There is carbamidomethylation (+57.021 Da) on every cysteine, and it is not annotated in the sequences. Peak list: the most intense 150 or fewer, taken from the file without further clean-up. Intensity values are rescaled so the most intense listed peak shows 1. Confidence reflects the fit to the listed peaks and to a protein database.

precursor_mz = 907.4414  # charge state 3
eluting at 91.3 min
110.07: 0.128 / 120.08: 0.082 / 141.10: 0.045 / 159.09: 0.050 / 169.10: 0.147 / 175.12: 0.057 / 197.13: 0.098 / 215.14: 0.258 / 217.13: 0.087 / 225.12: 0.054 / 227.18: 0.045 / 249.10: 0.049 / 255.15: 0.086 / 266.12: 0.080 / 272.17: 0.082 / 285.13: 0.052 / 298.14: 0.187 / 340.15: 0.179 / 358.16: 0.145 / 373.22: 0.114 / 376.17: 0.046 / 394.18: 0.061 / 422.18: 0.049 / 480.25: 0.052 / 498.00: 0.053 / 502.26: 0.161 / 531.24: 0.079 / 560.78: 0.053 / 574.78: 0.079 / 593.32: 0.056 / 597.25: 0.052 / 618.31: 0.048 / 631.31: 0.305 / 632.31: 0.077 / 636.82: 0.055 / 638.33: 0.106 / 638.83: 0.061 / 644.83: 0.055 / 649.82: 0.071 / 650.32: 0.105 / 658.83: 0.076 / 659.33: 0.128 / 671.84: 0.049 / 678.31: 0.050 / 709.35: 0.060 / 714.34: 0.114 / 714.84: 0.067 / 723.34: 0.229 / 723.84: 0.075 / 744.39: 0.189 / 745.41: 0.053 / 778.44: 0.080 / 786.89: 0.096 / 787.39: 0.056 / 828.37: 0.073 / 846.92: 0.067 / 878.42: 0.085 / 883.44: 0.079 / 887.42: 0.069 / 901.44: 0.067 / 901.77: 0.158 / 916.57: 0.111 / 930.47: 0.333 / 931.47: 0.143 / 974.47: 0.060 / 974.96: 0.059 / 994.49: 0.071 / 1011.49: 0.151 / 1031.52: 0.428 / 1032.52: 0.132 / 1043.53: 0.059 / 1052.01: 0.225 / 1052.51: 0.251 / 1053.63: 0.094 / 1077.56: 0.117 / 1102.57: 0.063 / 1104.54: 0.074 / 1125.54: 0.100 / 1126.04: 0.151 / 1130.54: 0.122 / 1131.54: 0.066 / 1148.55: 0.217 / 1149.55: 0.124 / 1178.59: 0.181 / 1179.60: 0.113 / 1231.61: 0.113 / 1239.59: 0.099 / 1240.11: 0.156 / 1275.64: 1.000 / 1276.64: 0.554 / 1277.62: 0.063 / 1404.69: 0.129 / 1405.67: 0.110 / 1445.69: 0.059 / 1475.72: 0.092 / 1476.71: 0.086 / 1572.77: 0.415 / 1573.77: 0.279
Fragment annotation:
Imm-H	110.07
Imm-F	120.08
int. PA-CO	141.10
Imm-W	159.09
int. PA	169.10
y1	175.12
a2	215.14
b2-H2O	225.12
y2-NH3	255.15
int. HQ	266.12
y2	272.17
int. FH	285.13
int. PAE	298.14
b3-H2O	340.15
b3	358.16
y3	373.22
int. HQQ	394.18
y4	502.26
int. HQQH	531.24
b9++	574.78
b5	618.31
y5	631.31
y5 M+1	632.31
y10++	638.33
y10++ M+1	638.83
b11-H2O++	649.82
b11-NH3++	650.32
b11++	658.83
b12-H2O++	714.34
b12-H2O++ M+1	714.84
b12++	723.34
b12++ M+1	723.84
y6	744.39
y13++	786.89
y13++ M+1	787.39
y14-NH3++	846.92
b7	883.44
b15-NH3++	887.42
precursor-H2O+++	901.44
precursor-NH3+++	901.77
y7	930.47
y7 M+1	931.47
y16-H2O++	974.47
y16-NH3++	974.96
b8	1011.49
y8	1031.52
y8 M+1	1032.52
y17++	1052.01
y17++ M+1	1052.51
y18++	1125.54
y18++ M+1	1126.04
b9-H2O	1130.54
b9-H2O M+1	1131.54
b9	1148.55
b9 M+1	1149.55
y9	1178.59
y9 M+1	1179.60
y20++	1239.59
y10	1275.64
y10 M+1	1276.64
y11	1404.69
b12	1445.69
y12	1475.72
y12 M+1	1476.71
y13	1572.77
y13 M+1	1573.77
Peptide: EIDLFHQQHPAEPFTWIEETPR
Probability: 0.99
Alternative assignments: nothing close
PTMs: none; Molecular formula: C125H178N32O37; Monoisotopic mass: 2719.3031 Da; Mass error: -0.3 ppm; Share of listed intensity explained: 81%; Organism: Toxoplasma gondii; Precursor neutral mass: 2719.302 Da; Residues the ladder does not order: E1-I2, H6-Q7

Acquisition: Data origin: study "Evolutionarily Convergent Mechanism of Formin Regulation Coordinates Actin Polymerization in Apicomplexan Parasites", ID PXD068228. Sample species: Toxoplasma gondii ME49. Sample details: strain: ME49; extract: in-gel tryptic digest. Proteolysis was carried out with trypsin. Instrument used: Orbitrap Eclipse.